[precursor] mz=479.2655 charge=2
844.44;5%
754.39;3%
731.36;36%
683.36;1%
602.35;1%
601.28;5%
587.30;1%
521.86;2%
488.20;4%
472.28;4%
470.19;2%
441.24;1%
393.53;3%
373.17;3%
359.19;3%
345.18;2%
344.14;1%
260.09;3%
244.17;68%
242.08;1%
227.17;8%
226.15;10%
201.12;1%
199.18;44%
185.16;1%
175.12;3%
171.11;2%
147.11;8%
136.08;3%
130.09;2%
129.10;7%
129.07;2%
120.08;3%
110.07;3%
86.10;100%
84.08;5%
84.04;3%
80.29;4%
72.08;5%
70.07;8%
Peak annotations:
| m/z | ion |
|---|---|
| 70.07 | immonium P |
| 84.08 | immonium K-NH3 |
| 86.10 | immonium L/I |
| 129.10 | y1-H2O |
| 130.09 | y1-NH3 |
| 147.11 | y1 |
| 171.11 | int(LG) |
| 199.18 | a2 |
| 226.15 | y2-H2O |
| 227.17 | b2 |
| 242.08 | int(GSD-H2O) |
| 244.17 | y2 |
| 260.09 | int(GSD) |
| 344.14 | int(DID) |
| 359.19 | y3 |
| 373.17 | int(LGSD) |
| 472.28 | y4 |
| 587.30 | y5 |
| 731.36 | y7 |
| 844.44 | y8 |
Proposed peptide: LLGSDIDPK (very high)
PTMs: none
Calculated monoisotopic mass: 956.5179 Da
Error: -1.5 ppm
Explained intensity: 86%
Cleavages seen: 7 of 8
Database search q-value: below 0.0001
Measured neutral mass: 956.516 Da
Residues the ladder does not order: G3-S4

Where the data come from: Organism: Schistosoma mansoni. Sample details: material: esophageal fragment of adult worm; time: adult, 45 days after mouse infection. Proteins were digested with trypsin. For these measurements the instrument was Q Exactive HF.